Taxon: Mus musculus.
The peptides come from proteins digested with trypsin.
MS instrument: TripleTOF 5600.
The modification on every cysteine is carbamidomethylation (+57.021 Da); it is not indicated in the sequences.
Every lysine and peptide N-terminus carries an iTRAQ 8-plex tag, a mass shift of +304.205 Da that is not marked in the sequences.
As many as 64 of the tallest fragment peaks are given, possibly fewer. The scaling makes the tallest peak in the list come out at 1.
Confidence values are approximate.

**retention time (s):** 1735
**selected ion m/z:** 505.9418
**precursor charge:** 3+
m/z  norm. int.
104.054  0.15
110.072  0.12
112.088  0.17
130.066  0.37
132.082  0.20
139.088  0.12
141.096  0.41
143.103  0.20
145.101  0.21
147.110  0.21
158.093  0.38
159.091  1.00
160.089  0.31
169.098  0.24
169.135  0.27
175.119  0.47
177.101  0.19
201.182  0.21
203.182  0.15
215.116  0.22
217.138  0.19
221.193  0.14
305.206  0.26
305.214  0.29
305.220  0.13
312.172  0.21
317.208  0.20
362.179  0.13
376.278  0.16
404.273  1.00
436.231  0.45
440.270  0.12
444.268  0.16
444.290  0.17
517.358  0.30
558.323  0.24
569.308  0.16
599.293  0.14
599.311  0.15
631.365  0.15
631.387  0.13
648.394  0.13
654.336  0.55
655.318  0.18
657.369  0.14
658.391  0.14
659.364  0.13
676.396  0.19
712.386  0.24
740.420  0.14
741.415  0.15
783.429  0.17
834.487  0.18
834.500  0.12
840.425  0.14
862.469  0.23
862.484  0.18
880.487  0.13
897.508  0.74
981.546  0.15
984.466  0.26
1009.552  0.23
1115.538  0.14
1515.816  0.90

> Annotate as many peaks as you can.
y1 +R at 175.119 | y4 +GFG at 436.231 | y6 +FA at 654.336 | y7 +W at 840.425 | b4 at 676.396 | b5 +W at 862.484 | b6 +F at 1009.552 | b8²⁺ +AG at 569.308 | y1-NH3 at 158.093 | y2-NH3 at 215.116 | y3-NH3 at 362.179 | b3-NH3 at 558.323 | b4-H2O at 658.391 | a5 at 834.487 | prec at 1515.816 | imm(R-NH3) at 112.088 | imm(W) at 159.091 | intact tag at 305.214

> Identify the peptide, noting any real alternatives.
RGGTWFAGFGR
Conf.: almost certain

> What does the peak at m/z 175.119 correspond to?
The peak at m/z 175.119 is y1: the last residue (R), charge 1+.